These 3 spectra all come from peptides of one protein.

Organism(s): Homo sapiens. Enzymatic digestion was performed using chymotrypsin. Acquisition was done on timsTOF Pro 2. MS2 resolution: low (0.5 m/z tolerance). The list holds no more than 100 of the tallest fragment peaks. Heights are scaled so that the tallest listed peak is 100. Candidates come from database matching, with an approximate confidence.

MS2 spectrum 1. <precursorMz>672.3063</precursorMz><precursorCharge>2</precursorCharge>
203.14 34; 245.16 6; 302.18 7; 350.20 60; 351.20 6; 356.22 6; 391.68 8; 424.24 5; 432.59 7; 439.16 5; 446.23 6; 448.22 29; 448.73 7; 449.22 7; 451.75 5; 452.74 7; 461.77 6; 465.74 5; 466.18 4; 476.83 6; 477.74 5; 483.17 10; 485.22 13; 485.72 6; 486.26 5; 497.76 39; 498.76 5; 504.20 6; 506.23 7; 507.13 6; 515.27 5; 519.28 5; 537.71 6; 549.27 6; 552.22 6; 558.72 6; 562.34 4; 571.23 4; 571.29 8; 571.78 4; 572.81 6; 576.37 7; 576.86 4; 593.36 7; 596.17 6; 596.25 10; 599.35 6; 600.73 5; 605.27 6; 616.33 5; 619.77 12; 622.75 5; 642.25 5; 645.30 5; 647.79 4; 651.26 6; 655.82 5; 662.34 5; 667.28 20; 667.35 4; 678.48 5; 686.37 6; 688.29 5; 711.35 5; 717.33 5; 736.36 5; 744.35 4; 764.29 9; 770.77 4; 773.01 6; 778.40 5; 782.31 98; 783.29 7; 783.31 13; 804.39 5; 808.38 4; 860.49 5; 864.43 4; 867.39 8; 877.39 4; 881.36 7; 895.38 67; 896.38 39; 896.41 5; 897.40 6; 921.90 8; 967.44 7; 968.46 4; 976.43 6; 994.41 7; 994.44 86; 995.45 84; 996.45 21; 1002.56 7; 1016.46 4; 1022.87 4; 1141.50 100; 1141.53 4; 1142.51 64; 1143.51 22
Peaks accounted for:
1141.50	b10
782.31	b7
994.44	b9
895.38	b8
350.20	y3
497.76	b9^2+
896.38	b8 iso1
203.14	y2
448.22	b8^2+
667.28	b6
619.77	b11^2+
596.25	b5
483.17	b4
764.29	b7-H2O
571.29	b10^2+
867.39	a8
783.29	b7 iso1
449.22	y4
351.20	y3 iso1
877.39	b8-H2O
562.34	y5
Top hit: HDDDLADLVFPS, probability 0.99

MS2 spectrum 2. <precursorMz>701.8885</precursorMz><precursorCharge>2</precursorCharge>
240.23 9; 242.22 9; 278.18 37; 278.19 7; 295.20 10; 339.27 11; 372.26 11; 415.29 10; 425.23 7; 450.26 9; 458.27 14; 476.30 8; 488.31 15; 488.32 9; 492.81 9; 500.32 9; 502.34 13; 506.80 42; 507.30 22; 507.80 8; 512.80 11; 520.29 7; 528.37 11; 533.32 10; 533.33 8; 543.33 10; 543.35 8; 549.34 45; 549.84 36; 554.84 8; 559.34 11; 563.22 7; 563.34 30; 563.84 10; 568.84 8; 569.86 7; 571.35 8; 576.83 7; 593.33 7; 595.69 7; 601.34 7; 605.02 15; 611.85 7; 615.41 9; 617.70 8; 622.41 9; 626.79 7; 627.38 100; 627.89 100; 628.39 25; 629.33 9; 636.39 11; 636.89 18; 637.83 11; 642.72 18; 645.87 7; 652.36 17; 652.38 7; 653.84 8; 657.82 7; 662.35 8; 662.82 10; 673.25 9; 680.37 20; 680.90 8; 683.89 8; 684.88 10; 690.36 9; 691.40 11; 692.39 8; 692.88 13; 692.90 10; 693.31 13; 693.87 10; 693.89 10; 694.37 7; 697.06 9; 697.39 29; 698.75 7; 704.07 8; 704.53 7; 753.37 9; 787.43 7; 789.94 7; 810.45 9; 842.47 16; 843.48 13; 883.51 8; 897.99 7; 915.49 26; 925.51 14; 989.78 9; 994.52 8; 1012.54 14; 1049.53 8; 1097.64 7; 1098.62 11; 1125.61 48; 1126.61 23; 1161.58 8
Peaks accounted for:
627.38	b11^2+
1125.61	b10
506.80	b9^2+
278.18	y2
563.34	b10^2+
915.49	b8
1126.61	b10 iso1
488.31	y4
1012.54	b9
692.88	precursor-H2O^2+
242.22	b2
810.45	b7-H2O
994.52	b9-H2O
1161.58	y10
601.34	b5
1097.64	a10
Top hit: LKETERASPIKM, probability 0.99

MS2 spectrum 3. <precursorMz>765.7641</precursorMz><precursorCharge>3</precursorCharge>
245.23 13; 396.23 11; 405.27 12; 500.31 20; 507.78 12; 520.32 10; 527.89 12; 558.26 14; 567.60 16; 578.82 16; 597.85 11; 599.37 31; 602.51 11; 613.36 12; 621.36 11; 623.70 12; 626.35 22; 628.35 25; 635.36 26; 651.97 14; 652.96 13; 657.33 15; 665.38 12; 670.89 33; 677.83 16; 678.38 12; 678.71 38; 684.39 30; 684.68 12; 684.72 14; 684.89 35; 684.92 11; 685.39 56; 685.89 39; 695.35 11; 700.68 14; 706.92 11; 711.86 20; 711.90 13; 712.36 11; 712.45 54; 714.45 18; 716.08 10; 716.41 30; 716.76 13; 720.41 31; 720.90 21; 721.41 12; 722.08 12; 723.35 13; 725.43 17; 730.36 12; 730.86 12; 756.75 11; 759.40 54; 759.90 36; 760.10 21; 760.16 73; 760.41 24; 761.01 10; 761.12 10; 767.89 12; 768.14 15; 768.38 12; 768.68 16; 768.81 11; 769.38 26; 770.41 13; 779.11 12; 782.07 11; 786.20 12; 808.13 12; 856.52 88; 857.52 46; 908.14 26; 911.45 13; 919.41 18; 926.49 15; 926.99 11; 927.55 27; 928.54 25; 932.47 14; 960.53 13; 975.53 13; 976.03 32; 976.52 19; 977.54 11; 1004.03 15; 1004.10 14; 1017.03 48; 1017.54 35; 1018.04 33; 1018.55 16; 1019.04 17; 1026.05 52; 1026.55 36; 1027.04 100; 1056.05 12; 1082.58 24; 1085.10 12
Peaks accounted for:
856.52	y8
759.40	y7
712.45	b7
1026.05	b20^2+
1017.03	b20-H2O^2+
857.52	y8 iso1
1026.55	y10
684.89	b13^2+
976.03	b19^2+
720.41	b14^2+
599.37	b6
927.55	y9
635.36	b12^2+
1082.58	b21^2+
500.31	b5
245.23	y2
405.27	b8^2+
520.32	b10^2+
Top hit: SAKNVVLPTETEVAPAKDVTLL, probability 0.99

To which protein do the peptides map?
Microtubule-associated protein 4 (MAP4, P27816).

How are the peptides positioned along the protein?
HDDDLADLVFPS (145-156), SAKNVVLPTETEVAPAKDVTLL (330-351), LKETERASPIKM (351-362).

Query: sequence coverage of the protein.
The coverage comes to 45 of 1152 residues, or 4%.